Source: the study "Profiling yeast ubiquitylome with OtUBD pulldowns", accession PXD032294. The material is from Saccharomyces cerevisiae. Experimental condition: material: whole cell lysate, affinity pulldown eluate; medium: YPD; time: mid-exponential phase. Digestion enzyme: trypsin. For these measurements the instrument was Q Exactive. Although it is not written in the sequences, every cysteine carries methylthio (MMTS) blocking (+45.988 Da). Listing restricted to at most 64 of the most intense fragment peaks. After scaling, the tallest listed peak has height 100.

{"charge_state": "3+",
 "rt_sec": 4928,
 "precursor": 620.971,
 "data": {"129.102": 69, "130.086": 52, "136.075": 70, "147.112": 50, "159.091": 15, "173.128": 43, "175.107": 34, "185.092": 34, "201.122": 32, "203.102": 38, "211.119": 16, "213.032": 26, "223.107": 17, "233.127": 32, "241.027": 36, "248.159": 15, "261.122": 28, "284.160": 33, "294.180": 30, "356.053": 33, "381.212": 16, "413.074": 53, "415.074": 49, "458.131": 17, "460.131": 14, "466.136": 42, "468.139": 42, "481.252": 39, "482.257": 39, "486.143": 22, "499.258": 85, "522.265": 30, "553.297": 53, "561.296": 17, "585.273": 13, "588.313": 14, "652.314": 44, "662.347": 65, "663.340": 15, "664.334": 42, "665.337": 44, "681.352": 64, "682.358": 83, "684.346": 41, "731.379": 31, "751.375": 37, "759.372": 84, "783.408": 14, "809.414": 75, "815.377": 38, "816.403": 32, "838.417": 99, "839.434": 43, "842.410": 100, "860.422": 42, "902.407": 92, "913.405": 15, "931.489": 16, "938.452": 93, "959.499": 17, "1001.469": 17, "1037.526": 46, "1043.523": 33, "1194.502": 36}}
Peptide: ARPSSPYTVSYMM[Oxidation]QVK
Est. probability: 60%
Other possibilities: ARPSSPYTVSYM[Oxidation]MQVK (prob. 25%)
The peaks do not settle the modification site.
From protein: Pleiotropic ABC efflux transporter of multiple drugs (PDR5, P33302); Measured neutral mass: 1859.891 Da
Fragment annotation under the best match: 129.102 -> y1-18; 130.086 -> y1-17; 136.075 -> immonium Y; 147.112 -> y1; 211.119 -> b2-17; 481.252 -> b5-18; 499.258 -> b5; 588.313 -> y5-64; 652.314 -> y5; 731.379 -> a7; 751.375 -> y6-64; 759.372 -> b7; 815.377 -> y6; 842.410 -> b8-18; 860.422 -> b8; 902.407 -> y7; 931.489 -> a9; 959.499 -> b9; 1001.469 -> y8